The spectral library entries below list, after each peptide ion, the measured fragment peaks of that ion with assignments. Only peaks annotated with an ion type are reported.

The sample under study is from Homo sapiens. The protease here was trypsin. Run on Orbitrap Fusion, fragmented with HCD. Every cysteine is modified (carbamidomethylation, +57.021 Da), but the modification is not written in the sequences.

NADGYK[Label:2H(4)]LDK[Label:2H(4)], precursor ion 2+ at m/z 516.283
	133.1270: 54 <y1-H2O>
	136.0758: 33 <imm Y>
	151.1368: 28 <y1>
	158.0916: 100 <a2>
	186.0871: 69 <b2>
	379.2441: 34 <y3>
	459.2603: 30 <y8++>
	507.7612: 34 <p-NH3++>
	731.4618: 60 <y6>
	846.4772: 91 <y7>
Probability correct: 99%

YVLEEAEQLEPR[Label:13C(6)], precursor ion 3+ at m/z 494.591
	136.0757: 35 <imm Y>
	181.1382: 13 <y1>
	215.1387: 21 <int LE-CO>
	235.1445: 38 <a2>
	243.1338: 24 <int LE>
	259.0926: 6 <int EE>
	261.1649: 19 <y2-NH3>
	263.1379: 20 <b2>
	278.1917: 100 <y2>
	312.1187: 6 <int EEA-H2O>
	315.6857: 6 <y5-H2O++>
	330.1291: 6 <int EEA>
	372.1765: 11 <int LEE>
	376.2225: 7 <b3>
	389.2208: 8 <y6++>
	407.2360: 27 <y3>
	505.2673: 7 <b4>
	520.3187: 55 <y4>
	616.2884: 5 <b5-H2O>
	630.3580: 47 <y5-H2O>
	631.3528: 24 <y5-NH3>
	634.3127: 12 <b5>
	648.3770: 35 <y5>
	705.3537: 6 <b6>
	759.4201: 5 <y6-H2O>
	777.4178: 14 <y6>
	848.4564: 12 <y7>
	959.4966: 6 <y8-H2O>
	977.5101: 6 <y8>
Probability correct: 99%

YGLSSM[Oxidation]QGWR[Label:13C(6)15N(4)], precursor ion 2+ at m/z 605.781
	136.0756: 76 <imm Y>
	185.1272: 10 <y1>
	193.0971: 12 <a2>
	221.0916: 46 <b2>
	258.1440: 6 <int GLS>
	334.1760: 8 <b3>
	371.2041: 7 <y2>
	395.6811: 5 <y6++>
	428.2245: 18 <y3>
	515.2440: 5 <y9-H2O++>
	556.2856: 24 <y4>
	639.3222: 10 <y5-CH4SO>
	703.3169: 15 <y5>
	726.3565: 39 <y6-CH4SO>
	790.3542: 48 <y6>
	813.3870: 88 <y7-CH4SO>
	859.3667: 6 <y7-H2O>
	877.3850: 100 <y7>
	926.4743: 16 <y8-CH4SO>
	983.4928: 30 <y9-CH4SO>
	990.4700: 15 <y8>
	1047.4978: 43 <y9>
Probability correct: 99%